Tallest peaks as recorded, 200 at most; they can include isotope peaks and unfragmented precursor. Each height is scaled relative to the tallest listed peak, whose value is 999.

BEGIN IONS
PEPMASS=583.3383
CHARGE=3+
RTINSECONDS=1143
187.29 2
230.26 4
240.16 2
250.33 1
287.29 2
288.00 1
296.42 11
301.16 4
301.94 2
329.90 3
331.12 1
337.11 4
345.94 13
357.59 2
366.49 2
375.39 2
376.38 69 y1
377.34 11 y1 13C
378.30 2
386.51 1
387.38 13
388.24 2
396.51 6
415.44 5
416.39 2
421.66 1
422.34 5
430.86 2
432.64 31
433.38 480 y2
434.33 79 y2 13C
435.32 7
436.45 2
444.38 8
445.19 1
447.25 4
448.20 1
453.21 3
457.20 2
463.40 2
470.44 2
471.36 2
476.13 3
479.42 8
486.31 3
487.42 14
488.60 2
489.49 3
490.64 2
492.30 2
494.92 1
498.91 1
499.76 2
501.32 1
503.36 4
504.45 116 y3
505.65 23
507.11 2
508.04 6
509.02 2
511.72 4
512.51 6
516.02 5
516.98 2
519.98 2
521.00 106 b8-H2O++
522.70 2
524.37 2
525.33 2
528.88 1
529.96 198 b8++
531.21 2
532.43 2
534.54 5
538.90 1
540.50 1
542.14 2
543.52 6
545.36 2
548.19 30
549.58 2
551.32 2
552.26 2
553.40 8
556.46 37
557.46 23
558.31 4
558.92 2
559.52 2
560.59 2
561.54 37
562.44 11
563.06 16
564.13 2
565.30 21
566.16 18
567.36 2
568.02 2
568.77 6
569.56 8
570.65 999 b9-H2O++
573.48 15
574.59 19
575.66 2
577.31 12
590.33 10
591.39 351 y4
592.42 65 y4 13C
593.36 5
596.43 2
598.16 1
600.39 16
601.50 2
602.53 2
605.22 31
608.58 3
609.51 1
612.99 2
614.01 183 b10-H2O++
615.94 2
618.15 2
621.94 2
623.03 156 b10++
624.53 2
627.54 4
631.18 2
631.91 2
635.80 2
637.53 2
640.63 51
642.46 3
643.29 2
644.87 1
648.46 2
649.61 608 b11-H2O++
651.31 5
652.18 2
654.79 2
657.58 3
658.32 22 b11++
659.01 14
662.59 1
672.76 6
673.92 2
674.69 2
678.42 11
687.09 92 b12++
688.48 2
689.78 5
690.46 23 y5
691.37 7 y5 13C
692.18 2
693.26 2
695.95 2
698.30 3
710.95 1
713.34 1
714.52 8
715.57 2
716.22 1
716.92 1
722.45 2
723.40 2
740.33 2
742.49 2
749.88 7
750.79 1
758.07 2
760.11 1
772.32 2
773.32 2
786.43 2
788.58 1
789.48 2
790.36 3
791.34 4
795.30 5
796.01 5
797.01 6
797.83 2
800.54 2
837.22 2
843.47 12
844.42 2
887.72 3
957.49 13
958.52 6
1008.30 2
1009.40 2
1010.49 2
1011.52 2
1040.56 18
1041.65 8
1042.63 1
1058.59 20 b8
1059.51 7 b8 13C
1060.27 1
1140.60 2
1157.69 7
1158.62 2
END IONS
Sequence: [TMT6plex]-TGVLNENTVSAGK[TMT6plex] (very high, 99%)
Modified residues: a TMT 6/10/11-plex tag on the N-terminus and a TMT 6/10/11-plex tag on K13 | Molecular formula: C69[13C]8H132N18[15N]2O25 | Calculated monoisotopic mass: 1746.9882 Da | Cleavages seen: 5 of 12 | From protein: EH domain-binding protein 1 (EHBP1, Q8NDI1) | Order taken from the database: T1-T8

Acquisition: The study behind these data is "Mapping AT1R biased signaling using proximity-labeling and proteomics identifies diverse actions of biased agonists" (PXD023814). Organism: Homo sapiens. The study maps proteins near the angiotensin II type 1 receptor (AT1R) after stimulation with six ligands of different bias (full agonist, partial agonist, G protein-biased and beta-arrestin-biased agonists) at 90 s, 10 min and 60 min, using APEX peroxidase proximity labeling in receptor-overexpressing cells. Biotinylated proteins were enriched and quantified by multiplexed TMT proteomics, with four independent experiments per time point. Conditions of this sample: material: cells (streptavidin-enriched proximity-labeled proteins); genotype: doxycycline-inducible AT1R-APEX overexpression; extract: biotin-streptavidin enrichment; method: TMT multiplexed labeling, Orbitrap. Digest: trypsin. Precursors were fragmented using CID. Fragment masses are of low resolution, good to about 0.5 m/z.